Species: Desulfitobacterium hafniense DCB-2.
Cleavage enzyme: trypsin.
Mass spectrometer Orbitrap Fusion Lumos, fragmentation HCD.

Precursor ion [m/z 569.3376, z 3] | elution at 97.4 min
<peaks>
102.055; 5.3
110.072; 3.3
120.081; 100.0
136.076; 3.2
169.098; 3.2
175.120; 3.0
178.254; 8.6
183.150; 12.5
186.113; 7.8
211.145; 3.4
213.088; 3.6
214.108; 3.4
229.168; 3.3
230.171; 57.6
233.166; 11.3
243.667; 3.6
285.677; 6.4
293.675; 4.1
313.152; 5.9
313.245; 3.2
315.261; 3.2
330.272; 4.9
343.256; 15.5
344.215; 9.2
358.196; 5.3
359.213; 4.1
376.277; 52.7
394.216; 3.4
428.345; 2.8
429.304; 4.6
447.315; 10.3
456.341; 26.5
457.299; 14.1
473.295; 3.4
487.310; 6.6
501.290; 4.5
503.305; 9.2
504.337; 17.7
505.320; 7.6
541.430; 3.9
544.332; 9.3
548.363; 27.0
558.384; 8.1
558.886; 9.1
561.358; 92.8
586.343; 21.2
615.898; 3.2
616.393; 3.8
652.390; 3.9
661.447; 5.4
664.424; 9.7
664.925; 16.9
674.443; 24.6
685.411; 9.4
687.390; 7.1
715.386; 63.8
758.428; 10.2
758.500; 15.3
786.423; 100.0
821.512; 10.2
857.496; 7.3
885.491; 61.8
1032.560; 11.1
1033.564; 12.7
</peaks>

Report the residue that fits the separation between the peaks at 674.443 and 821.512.
The gap comes to 147.069. The residue that fits is phenylalanine (F), residue mass 147.068.

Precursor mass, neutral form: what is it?
1704.991 Da, from (m/z − 1.00728) × 3.

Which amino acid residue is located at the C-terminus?
K (lysine).

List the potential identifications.
(tmt)-NIEEAVFLGQK(tmt)
Match probability: 99%
Close rivals: none close

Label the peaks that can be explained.
y1: 376.277
y2: 504.337
y3: 561.358
y4: 674.443
y5: 821.512
b1: 344.215
b2: 457.299
b3: 586.343
b4: 715.386
b5: 786.423
b6: 885.491
b7: 1032.560
y2-NH3: 487.310
y3-NH3: 544.332
a2: 429.304
a4: 687.390
a5: 758.428
a6: 857.496
imm. E: 102.055
imm. F: 120.081
tag ion: 230.171
b7 M+1: 1033.564

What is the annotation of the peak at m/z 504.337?
Ion: y2. m/z: 504.337. Corresponds to the last 2 residues (QK), charge 1+.